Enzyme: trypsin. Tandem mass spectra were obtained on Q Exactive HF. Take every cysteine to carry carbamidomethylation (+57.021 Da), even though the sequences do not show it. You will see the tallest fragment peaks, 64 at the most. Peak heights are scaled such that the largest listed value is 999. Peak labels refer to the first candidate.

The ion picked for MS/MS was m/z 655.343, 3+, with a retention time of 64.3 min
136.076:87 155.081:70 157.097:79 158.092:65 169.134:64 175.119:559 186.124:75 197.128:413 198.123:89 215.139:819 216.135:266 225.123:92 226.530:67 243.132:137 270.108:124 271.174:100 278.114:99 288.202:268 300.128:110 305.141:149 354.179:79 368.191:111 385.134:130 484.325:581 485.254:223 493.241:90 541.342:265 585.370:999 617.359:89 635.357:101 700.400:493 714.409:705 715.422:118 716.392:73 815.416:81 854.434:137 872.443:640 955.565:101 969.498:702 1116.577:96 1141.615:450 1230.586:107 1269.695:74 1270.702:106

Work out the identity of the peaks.
imm. Y	136.076
internal PG	155.081
y1-17	158.092
internal PV-28	169.134
y1	175.119
internal PV	197.128
internal SK-18	198.123
a2	215.139
internal SK	216.135
b2-18	225.123
b2	243.132
internal PGD	270.108
y2-17	271.174
internal YN	278.114
y2	288.202
internal PGDD	385.134
y4	484.325
y9^2	485.254
internal SKYN	493.241
y5	585.370
y6	700.400
b6-18	716.392
y7	815.416
y8-18	854.434
y8	872.443
y9	969.498
y10	1116.577

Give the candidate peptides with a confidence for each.
ELLSKYNFPGDDTPVIR [confident]

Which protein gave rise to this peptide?
Elongation factor Tu (tuf, A0A1I7ND00, Hyphomicrobium facile), residues 162 to 178; the same sequence is also encoded elsewhere (other genes: 1).